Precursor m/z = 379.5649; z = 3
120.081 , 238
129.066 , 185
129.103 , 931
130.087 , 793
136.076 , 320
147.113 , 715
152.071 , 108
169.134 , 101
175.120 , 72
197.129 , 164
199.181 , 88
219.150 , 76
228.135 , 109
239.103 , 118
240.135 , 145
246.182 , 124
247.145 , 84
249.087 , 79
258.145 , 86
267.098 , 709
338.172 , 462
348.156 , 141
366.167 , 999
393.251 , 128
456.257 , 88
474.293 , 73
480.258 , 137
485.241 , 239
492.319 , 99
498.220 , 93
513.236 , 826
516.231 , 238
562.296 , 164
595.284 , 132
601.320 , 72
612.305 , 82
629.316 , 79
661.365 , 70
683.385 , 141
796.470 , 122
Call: VQILNIHTAK
Match confidence: very strong
Other candidates: none in contention
Modifications: none; Molecular formula: C51H89N15O14; Calculated mass: 1135.6713 Da; Bonds covered: 5 of 9; Order taken from the database: V1-Q2, N5-I6, H7-A9
Peak assignments: 129.103 -> y1-H2O+; 130.087 -> y1-NH3+; 147.113 -> y1+; 228.135 -> b2+; 456.257 -> y4+; 683.385 -> y6+; 796.470 -> y7+

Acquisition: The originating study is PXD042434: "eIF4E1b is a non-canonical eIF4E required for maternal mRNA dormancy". The biological source of the sample is Danio rerio. Digestion was done with trypsin. Fragmented by HCD.